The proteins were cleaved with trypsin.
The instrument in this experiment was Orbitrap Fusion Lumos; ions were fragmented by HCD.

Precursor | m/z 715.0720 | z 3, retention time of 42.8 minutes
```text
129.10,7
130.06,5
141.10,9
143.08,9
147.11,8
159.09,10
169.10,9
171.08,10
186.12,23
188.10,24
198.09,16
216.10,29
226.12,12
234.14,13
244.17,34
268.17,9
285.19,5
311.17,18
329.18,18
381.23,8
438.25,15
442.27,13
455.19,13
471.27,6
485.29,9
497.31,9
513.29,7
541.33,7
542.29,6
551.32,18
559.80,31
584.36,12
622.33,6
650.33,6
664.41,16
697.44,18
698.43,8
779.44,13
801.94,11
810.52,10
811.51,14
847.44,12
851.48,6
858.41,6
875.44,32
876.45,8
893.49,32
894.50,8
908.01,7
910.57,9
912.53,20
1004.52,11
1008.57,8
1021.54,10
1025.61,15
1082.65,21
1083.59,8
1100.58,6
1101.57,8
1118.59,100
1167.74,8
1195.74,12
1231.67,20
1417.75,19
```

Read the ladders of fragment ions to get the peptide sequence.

The neutral mass is 2142.194 Da for the 3+ precursor at m/z 715.0720.

The y-ion series, read from the C-terminus, with a start of 19.018 (water plus a proton):
y1 147.11: +128.09 = K
y2 244.17: +97.06 = P
y4 438.25: +194.08 = tentatively G + H, order unknown
y5 551.32: +113.07 = L/I
y6 664.41: +113.09 = L/I
y7 779.44: +115.03 = D
y8 893.49: +114.05 = N
y9 1021.54: +128.05 = Q
y10 1118.59: +97.05 = P
y11 1231.67: +113.08 = L/I
y12 1417.75: +186.08 = W
Going from the last y ion to the whole peptide (MH+): 725.45 = a gap (residues unknown)

Reading from the N-terminal end, the b series starts at a proton (1.007):
b2 216.10: +215.09 = tentatively N + T, or Q + S, order unknown
b3 329.18: +113.08 = L/I
b4 442.27: +113.09 = L/I
b5 541.33: +99.06 = V
b? 912.53: +371.20 = a gap (residues unknown)
b? 1025.61: +113.08 = L/I

From b 541.33, y 1417.75 and the neutral mass: 185.13 = K(+57.02)

The steps fix <215.09>LLVK(cam)WLPQNDLL<194.08>PK, where a mass stands for residues that they leave open. L is written for L/I.

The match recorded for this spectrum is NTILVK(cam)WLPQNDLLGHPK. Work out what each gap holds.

NT weighs 215.091, for the gap of 215.09.
GH weighs 194.080, for the gap of 194.08.
Total: 2142.195 Da calculated, 2142.194 Da from the precursor.

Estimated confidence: very likely, 90%
Assigned peaks:
m/z 129.10: y1-H2O+
m/z 147.11: y1+
m/z 159.09: imm(W)
m/z 188.10: a2+
m/z 198.09: b2-H2O+
m/z 216.10: b2+
m/z 226.12: PQ internal
m/z 244.17: y2+
m/z 285.19: VK(cam) internal
m/z 311.17: b3-H2O+
m/z 329.18: b3+
m/z 438.25: y4+
m/z 442.27: b4+
m/z 455.19: PQND internal
m/z 471.27: VK(cam)W internal
m/z 485.29: K(cam)WL internal
m/z 541.33: b5+
m/z 551.32: y5+
m/z 559.80: y10++
m/z 584.36: LVK(cam)W internal
m/z 664.41: y6+
m/z 779.44: y7+
m/z 801.94: y13++
m/z 851.48: y14++
m/z 876.45: y8-NH3+
m/z 893.49: y8+
m/z 908.01: y15++
m/z 912.53: b7+
m/z 1004.52: y9-NH3+
m/z 1008.57: b8-NH3+
m/z 1021.54: y9+
m/z 1025.61: b8+
m/z 1100.58: y10-H2O+
m/z 1101.57: y10-NH3+
m/z 1118.59: y10+
m/z 1231.67: y11+
m/z 1417.75: y12+